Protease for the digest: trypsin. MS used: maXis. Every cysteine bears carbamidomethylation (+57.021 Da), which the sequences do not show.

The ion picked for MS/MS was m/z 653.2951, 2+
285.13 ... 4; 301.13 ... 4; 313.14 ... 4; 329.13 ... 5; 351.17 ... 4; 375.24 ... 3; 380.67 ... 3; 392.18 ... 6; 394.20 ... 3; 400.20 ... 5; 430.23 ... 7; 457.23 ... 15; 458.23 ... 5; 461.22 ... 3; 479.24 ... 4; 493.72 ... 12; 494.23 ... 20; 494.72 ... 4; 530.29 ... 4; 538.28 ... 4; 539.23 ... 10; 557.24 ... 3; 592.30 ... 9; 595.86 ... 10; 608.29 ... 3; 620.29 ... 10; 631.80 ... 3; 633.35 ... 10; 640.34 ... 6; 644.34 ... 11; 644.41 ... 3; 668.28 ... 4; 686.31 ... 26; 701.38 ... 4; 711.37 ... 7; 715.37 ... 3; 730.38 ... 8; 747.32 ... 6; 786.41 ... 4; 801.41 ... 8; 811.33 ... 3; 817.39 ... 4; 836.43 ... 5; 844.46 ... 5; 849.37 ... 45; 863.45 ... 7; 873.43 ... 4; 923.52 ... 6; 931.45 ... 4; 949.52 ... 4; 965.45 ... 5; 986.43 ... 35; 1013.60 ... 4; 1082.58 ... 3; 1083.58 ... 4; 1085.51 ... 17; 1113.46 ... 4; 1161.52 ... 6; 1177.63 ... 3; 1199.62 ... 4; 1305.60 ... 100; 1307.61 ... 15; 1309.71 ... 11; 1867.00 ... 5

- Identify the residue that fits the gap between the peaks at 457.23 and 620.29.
  Between the peaks lies a gap of 163.06, matching tyrosine (Y), for which the residue mass is 163.06.

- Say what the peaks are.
  y3 (392.18), int YVH (400.20), b4 (457.23), y7(2+) (493.72), y4 (539.23), b9-H2O(2+) (557.24), b5 (620.29), y5 (686.31), y6 (849.37), y7 (986.43), y8 (1085.51), b9-H2O (1113.46), precursor (1305.60)

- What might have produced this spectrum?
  {"GYVHYFFGCR": "firm, 99%"}

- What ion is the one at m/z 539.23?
  m/z 539.23: y4, the last 4 residues (FGCR), charge 1+.

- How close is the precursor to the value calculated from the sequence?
  The error is -0.3 ppm, given a calculated m/z of 653.2953.